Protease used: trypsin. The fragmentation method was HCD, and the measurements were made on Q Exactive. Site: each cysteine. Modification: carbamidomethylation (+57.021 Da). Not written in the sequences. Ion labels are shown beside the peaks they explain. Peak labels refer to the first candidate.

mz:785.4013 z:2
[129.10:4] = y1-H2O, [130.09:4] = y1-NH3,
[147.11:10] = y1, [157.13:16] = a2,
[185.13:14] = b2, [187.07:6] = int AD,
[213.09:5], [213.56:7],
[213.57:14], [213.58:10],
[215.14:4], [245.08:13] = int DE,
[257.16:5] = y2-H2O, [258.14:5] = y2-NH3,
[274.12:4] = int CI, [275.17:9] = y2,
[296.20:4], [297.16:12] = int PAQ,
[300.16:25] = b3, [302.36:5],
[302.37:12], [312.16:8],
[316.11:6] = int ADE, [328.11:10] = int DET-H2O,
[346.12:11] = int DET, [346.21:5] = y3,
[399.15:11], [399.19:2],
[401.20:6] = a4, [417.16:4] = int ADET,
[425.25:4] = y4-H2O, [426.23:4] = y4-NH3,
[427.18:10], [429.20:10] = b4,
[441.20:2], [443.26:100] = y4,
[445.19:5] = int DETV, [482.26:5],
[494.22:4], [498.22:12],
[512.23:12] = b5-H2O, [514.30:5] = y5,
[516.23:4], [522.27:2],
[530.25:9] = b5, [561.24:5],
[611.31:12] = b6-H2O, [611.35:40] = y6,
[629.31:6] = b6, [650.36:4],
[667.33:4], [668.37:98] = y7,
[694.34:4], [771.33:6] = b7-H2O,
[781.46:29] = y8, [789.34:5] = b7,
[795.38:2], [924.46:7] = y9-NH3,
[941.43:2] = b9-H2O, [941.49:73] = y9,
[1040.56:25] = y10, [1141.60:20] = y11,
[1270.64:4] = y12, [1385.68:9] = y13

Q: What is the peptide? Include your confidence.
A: LADETVCIGPAPAQK, very high